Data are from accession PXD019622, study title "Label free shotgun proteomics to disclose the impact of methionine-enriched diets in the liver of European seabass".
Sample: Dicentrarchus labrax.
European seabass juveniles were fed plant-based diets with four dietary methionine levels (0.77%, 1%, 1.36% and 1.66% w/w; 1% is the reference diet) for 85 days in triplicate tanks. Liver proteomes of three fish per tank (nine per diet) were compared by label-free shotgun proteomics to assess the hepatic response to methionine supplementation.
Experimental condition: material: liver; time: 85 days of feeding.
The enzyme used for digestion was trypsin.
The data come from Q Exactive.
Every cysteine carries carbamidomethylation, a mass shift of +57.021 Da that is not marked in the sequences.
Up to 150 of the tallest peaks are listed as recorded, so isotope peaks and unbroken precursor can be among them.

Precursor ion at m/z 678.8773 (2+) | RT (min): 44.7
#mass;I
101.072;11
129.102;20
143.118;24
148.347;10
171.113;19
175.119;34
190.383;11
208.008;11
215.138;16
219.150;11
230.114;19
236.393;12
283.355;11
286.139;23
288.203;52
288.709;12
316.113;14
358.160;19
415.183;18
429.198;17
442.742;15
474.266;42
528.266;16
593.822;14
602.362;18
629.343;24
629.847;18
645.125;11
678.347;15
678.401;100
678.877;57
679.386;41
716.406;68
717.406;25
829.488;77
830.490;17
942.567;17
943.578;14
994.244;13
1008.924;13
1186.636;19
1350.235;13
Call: VADELLNKGEIR, near certain, 99%
Precursor error: -0.6 ppm | Matched intensity: 64%
Peaks accounted for: 143.118 -> a2 | 171.113 -> b2 | 175.119 -> y1 | 286.139 -> b3 | 288.203 -> y2 | 316.113 -> internal ADE | 358.160 -> internal DEL | 415.183 -> b4 | 429.198 -> internal ADEL | 474.266 -> y4 | 528.266 -> b5 | 593.822 -> y10++ | 602.362 -> y5 | 629.343 -> y11++ | 629.847 -> y11++ 13C | 678.877 -> precursor++ | 716.406 -> y6 | 717.406 -> y6 13C | 829.488 -> y7 | 830.490 -> y7 13C | 942.567 -> y8 | 943.578 -> y8 13C | 1186.636 -> y10